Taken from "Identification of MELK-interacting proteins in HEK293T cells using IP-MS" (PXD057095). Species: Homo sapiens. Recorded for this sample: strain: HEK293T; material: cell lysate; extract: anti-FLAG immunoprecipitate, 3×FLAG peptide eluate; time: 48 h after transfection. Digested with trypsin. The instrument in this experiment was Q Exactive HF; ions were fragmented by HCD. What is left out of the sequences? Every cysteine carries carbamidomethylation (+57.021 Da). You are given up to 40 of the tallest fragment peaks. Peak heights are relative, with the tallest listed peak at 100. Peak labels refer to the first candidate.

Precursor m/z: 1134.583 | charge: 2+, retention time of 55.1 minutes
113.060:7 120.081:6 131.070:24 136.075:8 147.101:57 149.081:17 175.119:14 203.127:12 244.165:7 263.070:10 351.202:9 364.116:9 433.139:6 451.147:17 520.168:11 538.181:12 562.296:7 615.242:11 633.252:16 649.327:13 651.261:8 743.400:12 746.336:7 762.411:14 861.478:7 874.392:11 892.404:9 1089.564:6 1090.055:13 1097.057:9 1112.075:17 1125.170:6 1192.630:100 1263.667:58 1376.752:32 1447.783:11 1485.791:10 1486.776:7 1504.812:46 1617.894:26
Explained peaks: y1 (175.119), y5 (562.296), y6 (649.327), y7 (762.411), y8 (861.478), y11 (1192.630), y12 (1263.667), y13 (1376.752), y14 (1447.783), y15 (1504.812), y16 (1617.894), b4 (451.147), b5 (538.181), b6 (651.261), b9 (892.404), b4-H2O (433.139), b5-H2O (520.168), b6-H2O (633.252), b7-H2O (746.336), b9-H2O (874.392), int(M(ox)D) (263.070), int(TM(ox)D) (364.116), imm Y (136.075)
Putative IDs:
  STM(ox)DSILGALAPYAVLSSSNVR: confident
Formula: C97H162N26O34S | Explained intensity: 66% | Bonds covered: 13 of 21 | Observed mass: 2267.151 Da | Specificity: one end was not made by the enzyme | Order not shown by the fragments: S1-D4, P12-A14, S18-V21